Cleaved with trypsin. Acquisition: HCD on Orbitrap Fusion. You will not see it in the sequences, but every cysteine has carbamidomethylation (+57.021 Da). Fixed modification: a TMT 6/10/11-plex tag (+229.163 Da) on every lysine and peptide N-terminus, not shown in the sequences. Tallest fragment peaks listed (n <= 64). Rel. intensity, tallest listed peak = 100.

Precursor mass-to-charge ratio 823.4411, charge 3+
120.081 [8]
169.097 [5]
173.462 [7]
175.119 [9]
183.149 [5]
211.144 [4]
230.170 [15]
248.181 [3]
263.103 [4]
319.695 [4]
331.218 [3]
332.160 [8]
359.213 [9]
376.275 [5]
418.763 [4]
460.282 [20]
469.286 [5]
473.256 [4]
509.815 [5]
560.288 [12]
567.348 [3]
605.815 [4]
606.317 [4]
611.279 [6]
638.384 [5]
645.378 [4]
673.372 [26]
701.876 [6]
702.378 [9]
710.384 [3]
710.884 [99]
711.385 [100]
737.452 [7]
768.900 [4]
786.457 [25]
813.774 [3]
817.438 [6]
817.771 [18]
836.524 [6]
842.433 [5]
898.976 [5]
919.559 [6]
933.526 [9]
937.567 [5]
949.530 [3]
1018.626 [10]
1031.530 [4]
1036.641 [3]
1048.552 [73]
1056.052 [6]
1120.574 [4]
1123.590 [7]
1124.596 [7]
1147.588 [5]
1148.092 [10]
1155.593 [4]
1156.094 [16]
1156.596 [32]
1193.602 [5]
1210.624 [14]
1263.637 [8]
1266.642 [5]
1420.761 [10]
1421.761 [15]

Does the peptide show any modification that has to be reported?
No modification to report.

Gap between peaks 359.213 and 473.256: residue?
The peaks are 114.043 apart, matching asparagine (N) with residue mass 114.043.

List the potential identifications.
ENSLLFDPLSSSSSNKER (99%)

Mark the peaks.
120.081 = immonium F | 175.119 = y1 | 183.149 = PL-CO internal | 211.144 = PL internal | 230.170 = whole tag | 263.103 = FD internal | 359.213 = b1 | 473.256 = b2 | 560.288 = b3 | 605.815 = y9(2+) | 606.317 = y9(2+) 13C | 645.378 = a4 | 673.372 = b4 | 701.876 = y11-H2O(2+) | 702.378 = y11-H2O(2+) 13C | 710.884 = y11(2+) | 711.385 = y11(2+) 13C | 786.457 = b5 | 817.438 = parent-H2O(3+) | 817.771 = parent-NH3(3+) | 933.526 = b6 | 949.530 = y6 | 1031.530 = b7-NH3 | 1048.552 = b7 | 1123.590 = y8 | 1124.596 = y8 13C | 1193.602 = y9-NH3 | 1210.624 = y9 | 1420.761 = y11 | 1421.761 = y11 13C

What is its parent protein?
Aminopeptidase N (ANPEP, P15144), residues 364 to 381.

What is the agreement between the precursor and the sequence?
m/z (calc) = 823.4393; error = +2.2 ppm.

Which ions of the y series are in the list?
y1, y6, y8, y9 and y11.

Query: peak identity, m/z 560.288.
The m/z 560.288 peak is b3, meaning the first 3 residues (ENS), charge 1+.